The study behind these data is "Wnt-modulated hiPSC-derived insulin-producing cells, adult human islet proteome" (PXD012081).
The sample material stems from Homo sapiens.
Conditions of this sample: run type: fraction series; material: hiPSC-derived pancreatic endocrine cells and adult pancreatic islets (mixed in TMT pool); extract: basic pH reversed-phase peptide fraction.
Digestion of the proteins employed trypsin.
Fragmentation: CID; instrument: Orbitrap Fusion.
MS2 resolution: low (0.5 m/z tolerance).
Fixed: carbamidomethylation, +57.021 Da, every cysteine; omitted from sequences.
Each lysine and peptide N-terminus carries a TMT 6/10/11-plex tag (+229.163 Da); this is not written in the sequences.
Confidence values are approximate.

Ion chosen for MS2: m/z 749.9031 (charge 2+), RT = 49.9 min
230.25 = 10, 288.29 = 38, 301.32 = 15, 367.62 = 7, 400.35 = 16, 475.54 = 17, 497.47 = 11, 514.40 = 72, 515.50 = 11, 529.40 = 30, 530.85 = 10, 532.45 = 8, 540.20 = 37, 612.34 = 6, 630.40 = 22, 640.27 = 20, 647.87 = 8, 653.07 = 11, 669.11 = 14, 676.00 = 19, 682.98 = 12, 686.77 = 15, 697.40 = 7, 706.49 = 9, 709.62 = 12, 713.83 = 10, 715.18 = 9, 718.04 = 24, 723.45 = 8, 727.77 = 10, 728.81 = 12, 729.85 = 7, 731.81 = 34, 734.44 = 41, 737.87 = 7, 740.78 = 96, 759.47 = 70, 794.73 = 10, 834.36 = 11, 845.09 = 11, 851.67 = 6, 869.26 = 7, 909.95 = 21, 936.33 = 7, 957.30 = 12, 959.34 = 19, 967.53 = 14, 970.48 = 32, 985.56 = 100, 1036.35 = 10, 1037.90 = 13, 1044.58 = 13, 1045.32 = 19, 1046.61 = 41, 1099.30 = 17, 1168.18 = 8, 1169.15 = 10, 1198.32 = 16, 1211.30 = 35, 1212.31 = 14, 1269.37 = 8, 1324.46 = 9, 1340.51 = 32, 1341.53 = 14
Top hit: AVETEPEPELR
Match probability: 0.99
Alternative assignments: n/a
Modifications: only the fixed ones; Calculated mass: 1497.7878 Da; Precursor mass error: +2.6 ppm; Share of listed intensity explained: 42%; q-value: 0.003; Source protein: Apolipoprotein E (APOE, P02649); Protein positions: 23-33; Precursor neutral mass: 1497.792 Da; Residues the ladder does not order: P6-E7, P8-E9, L10-R11
Assigned peaks: y2 288.29, y4 514.40, y8 970.48, b1 301.32, b2 400.35, b3 529.40, b4 630.40, b5 759.47, b7 985.56, y6-NH3 723.45, y7-H2O 851.67, b4-H2O 612.34, b7-H2O 967.53, parent-H2O++ 740.78, y4 M+1 515.50